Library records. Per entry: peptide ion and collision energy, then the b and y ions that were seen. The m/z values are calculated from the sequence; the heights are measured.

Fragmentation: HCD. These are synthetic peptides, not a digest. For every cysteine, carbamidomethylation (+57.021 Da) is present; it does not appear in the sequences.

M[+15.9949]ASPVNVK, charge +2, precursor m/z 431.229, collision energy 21
147.113	9	y1+
219.080	100	b2+
246.181	16	y2+
278.676	9	y5++
306.112	25	b3+
322.192	7	y6++
360.224	18	y3+
459.293	2	y4+
556.345	91	y5+
616.276	5	b6+
643.377	98	y6+
714.414	23	y7+

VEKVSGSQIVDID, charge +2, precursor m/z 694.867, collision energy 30
134.045	22	y1+
229.118	86	b2+
247.129	62	y2+
357.213	19	b3+
362.156	13	y3+
408.217	31	b8++
456.282	27	b4+
461.224	7	y4+
464.759	38	b9++
514.293	15	b10++
543.314	20	b5+
571.806	57	b11++
600.335	7	b6+
628.348	5	b12++
645.333	6	y12++
687.367	16	b7+
815.426	68	b8+
928.510	57	b9+
1027.578	31	b10+
1142.605	100	b11+
1160.616	5	y11+

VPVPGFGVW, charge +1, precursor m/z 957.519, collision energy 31
197.128	9	b2+
205.097	3	y1+
296.197	5	b3+
304.166	4	y2+
361.187	3	y3+
393.250	3	b4+
508.255	2	y4+
597.340	3	b6+
654.361	8	b7+
662.330	100	y6+
753.429	11	b8+
761.398	6	y7+
858.451	5	y8+

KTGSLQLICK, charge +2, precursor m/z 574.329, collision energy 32
147.113	35	y1+
230.150	9	b2+
307.143	100	y2+
364.719	4	b7++
420.228	19	y3+
487.287	4	b5+
501.276	5	b9++
533.312	16	y4+
615.346	11	b6+
661.370	9	y5+
728.430	26	b7+
774.454	5	y6+
841.514	32	b8+
861.486	7	y7+
918.508	35	y8+
1001.545	21	b9+
1019.555	51	y9+

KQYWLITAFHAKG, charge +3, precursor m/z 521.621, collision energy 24
204.134	4	y2+
206.619	2	y4++
257.161	2	b2+
275.171	7	y3+
280.153	7	y5++
303.655	5	b4++
315.672	10	y6++
360.197	9	b5++
366.195	41	y7++
412.230	13	y4+
416.739	6	b6++
420.224	3	b3+
422.737	18	y8++
467.263	13	b7++
479.279	3	y9++
559.299	25	y5+
572.319	4	y10++
576.316	2	b9++
606.303	27	b4+
630.336	35	y6+
644.846	5	b10++
653.851	9	y11++
680.364	2	b11++
717.880	9	y12++
719.388	95	b5+
731.383	100	y7+
832.472	19	b6+
844.468	19	y8+
933.519	3	b7+
957.552	3	y9+
1004.556	3	b8+
1143.631	2	y10+
1151.625	1	b9+

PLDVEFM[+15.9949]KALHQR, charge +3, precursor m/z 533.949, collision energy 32
175.119	55	y1+
211.144	39	b2+
220.622	2	y3++
303.178	24	y2+
312.682	3	y5++
326.171	30	b3+
376.730	7	y6++
425.239	7	b4+
440.236	40	y3+
450.248	8	y7++
523.782	24	y8++
553.320	46	y4+
554.282	13	b5+
588.303	23	y9++
624.358	60	y5+
637.837	31	y10++
695.351	100	y11++
701.350	7	b6+
713.363	3	b12++
751.893	69	y12++
899.488	10	y7+
1046.556	8	y8+
1175.599	3	y9+

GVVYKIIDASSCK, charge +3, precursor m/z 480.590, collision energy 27
147.113	8	y1+
157.097	41	b2+
241.107	2	y4++
256.166	10	b3+
276.626	2	y5++
307.143	7	y2+
394.175	12	y3+
419.229	2	b4+
480.282	30	b9++
481.208	28	y4+
511.271	55	y9++
547.324	2	b5+
552.245	30	y5+
592.803	68	y10++
642.337	100	y11++
660.408	18	b6+
667.272	45	y6+
773.492	1	b7+
780.356	49	y7+
888.519	4	b8+
893.440	54	y8+
1021.535	16	y9+

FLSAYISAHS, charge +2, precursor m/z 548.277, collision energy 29
243.109	26	y2+
261.160	36	b2+
314.146	9	y3+
348.192	10	b3+
401.178	23	y4+
514.262	16	y5+
677.325	20	y6+
748.362	13	y7+
835.394	100	y8+
948.479	10	y9+

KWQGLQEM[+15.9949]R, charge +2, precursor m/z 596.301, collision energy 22
175.119	8	y1+
315.182	29	b2+
322.154	40	y2+
439.213	5	y7++
443.240	19	b3+
451.197	8	y3+
500.262	6	b4+
532.253	100	y8++
579.255	23	y4+
613.346	9	b5+
692.340	6	y5+
741.404	4	b6+
749.361	57	y6+
870.447	25	b7+
877.420	70	y7+
1017.482	5	b8+
1063.499	69	y8+

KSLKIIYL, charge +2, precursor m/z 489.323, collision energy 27
132.102	32	y1+
216.134	4	b2+
285.702	1	b5++
295.165	100	y2+
329.218	13	b3+
342.244	6	b6++
408.249	5	y3+
423.776	29	b7++
457.313	17	b4+
521.333	2	y4+
570.397	24	b5+
649.428	7	y5+
683.481	55	b6+
762.512	11	y6+
846.545	27	b7+
849.544	31	y7+

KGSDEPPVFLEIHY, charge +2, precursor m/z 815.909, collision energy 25
182.081	5	y1+
186.124	4	b2+
273.156	3	b3+
319.140	92	y2+
388.183	26	b4+
432.224	23	y3+
479.237	3	b9++
517.225	40	b5+
535.779	10	b10++
557.800	5	y9++
561.267	9	y4+
600.301	16	b11++
614.278	5	b6+
656.843	4	b12++
674.351	7	y5+
725.372	100	b13++
810.399	17	b8+
821.419	13	y6+
920.488	2	y7+
957.468	10	b9+
1017.540	6	y8+
1070.552	9	b10+
1114.593	38	y9+
1199.594	20	b11+
1243.636	10	y10+
1312.678	43	b12+
1502.716	3	y13+

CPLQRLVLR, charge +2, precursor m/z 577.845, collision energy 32
175.119	100	y1+
258.091	7	b2+
288.203	17	y2+
371.175	22	b3+
384.713	8	b6++
387.271	6	y3+
392.761	3	y6++
434.247	9	b7++
449.303	4	y7++
490.789	8	b8++
497.830	10	y8++
500.355	15	y4+
655.334	5	b5+
867.487	19	b7+
980.571	47	b8+